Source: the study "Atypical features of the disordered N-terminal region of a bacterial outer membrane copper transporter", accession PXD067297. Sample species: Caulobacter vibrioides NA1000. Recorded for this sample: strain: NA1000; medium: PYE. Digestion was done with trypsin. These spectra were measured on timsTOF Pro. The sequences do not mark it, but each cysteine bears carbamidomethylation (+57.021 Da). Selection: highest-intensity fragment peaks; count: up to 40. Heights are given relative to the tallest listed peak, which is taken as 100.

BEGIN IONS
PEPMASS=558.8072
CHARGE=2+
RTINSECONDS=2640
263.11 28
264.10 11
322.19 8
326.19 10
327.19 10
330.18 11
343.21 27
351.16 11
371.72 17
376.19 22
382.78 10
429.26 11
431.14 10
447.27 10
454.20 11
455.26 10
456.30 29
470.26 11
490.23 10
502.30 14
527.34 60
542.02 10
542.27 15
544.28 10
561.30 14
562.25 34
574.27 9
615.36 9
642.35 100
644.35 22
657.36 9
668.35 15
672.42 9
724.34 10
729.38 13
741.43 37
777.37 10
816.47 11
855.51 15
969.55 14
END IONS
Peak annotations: y3 +PAR at 343.21; y4 +L at 456.30; y5 +A at 527.34; y6 +D at 642.35; y7 +V at 741.43; y9 +DL at 969.55; b2 +FD at 263.11; b3 +L at 376.19; y3-NH3 at 326.19
Leading candidate: FDLVDALPAR 0.99
Calculated monoisotopic mass: 1115.5975 Da
Explained intensity: 46%
Cleavages seen: 7 of 9
From protein: Glycerophosphotransferase-related protein (CCNA_01225, A0A0H3C7F6)
Measured neutral mass: 1115.600 Da
Order not shown by the fragments: P8-R10